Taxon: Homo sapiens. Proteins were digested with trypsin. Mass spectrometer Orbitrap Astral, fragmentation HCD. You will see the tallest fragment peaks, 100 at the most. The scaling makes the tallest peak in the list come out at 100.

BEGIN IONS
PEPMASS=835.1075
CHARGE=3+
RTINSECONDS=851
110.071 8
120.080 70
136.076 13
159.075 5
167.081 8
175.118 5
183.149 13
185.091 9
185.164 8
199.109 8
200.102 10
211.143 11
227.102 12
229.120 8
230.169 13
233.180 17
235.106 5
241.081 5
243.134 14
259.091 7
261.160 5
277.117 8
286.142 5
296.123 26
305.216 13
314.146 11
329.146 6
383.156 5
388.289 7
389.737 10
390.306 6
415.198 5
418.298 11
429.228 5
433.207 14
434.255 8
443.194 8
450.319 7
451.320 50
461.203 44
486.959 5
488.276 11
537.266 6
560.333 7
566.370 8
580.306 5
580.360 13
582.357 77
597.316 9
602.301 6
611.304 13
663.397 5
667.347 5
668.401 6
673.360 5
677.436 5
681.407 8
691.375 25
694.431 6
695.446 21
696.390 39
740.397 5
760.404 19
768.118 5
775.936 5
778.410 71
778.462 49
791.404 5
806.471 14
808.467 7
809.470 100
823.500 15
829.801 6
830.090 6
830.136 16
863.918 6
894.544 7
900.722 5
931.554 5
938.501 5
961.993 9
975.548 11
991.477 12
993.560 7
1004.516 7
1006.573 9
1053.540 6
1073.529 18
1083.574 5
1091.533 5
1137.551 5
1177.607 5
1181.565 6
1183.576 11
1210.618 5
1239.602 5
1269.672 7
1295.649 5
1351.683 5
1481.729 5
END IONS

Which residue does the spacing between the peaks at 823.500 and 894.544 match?
The observed gap, 71.044, agrees with the residue mass of alanine (A), 71.037.

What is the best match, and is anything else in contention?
{"(+304.21)-PGTMSPESFLEEAQIMK(+304.21)": "99%"}

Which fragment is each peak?
582.357 = y2, 778.410 = b5, 120.080 = imm F, 451.320 = y1, 461.203 = PESF internal, 691.375 = b4, 695.446 = y3, 760.404 = b5-H2O, 1073.529 = b8-H2O, 823.500 = y4, 806.471 = y4-NH3, 305.216 = cleaved tag, 1006.573 = y6-NH3, 894.544 = y5, 1004.516 = b7, 560.333 = b3, 329.146 = EAQ internal, 677.436 = y3-H2O, 1351.683 = b10, 1091.533 = b8, 673.360 = b4-H2O

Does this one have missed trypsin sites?
No missed sites.

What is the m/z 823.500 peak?
Assignment for m/z 823.500: y4, i.e. the last 4 residues (QIMK), charge 1+.

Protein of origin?
Tyrosine-protein kinase Fyn (FYN, P06241), residues 303 to 319.